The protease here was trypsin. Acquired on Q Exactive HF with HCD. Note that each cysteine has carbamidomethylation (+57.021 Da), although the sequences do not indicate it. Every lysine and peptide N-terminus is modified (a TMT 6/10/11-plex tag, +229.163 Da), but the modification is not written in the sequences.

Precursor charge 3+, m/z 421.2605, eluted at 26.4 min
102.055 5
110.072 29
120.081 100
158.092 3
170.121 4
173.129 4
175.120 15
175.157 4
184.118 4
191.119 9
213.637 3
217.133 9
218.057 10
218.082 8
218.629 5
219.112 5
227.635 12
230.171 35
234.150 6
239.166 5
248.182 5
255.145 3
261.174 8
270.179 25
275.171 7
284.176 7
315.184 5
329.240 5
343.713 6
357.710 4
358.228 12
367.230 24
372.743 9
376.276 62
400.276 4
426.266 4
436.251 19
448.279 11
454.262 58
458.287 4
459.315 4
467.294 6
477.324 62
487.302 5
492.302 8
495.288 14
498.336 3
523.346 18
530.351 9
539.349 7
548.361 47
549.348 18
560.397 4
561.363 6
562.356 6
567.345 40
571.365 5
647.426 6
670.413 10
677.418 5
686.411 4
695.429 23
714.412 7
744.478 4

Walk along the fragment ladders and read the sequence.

For the precursor at m/z 421.2605 in charge state 3+, the neutral mass is 1260.760 Da.

Take water plus a proton (19.018) as the start and read the y series from the C-terminus:
y1 376.276: +357.258 = K(+229.16)
y2 477.324: +101.048 = T
y3 548.361: +71.037 = A
y4 695.429: +147.068 = F
Subtract the last y ion from the whole peptide (MH+): 566.34 = a gap that this step does not resolve

b series (read from the N-terminus; start 1.007, a proton):
b1 367.230: +366.223 = H with the terminal +229.16
b2 454.262: +87.032 = S
b3 567.345: +113.083 = L/I
b4 714.412: +147.067 = F
Delta mass, final b ion to full peptide (MH+ minus water): 529.34 = a gap that this step does not resolve

Answer: the peptide is HSLFATK, with calculated mass 1260.760 Da. Telling L from I takes more than these masses.

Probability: 98%
Fragment matches: 376.276 y1 +K, 477.324 y2 +T, 239.166 y2++, 548.361 y3 +A, 695.429 y4 +F, 448.279 y6++ +SL, 367.230 b1 +H, 184.118 b1++, 454.262 b2 +S, 227.635 b2++, 567.345 b3 +L, 284.176 b3++, 714.412 b4 +F, 357.710 b4++, 459.315 y2-H2O, 530.351 y3-H2O, 677.418 y4-H2O, 436.251 b2-H2O, 218.629 b2-H2O++, 275.171 b3-H2O++, 426.266 a2, 539.349 a3, 191.119 internal-FA-CO, 219.112 internal-FA, 110.072 H immonium, 120.081 F immonium, 230.171 cleaved tag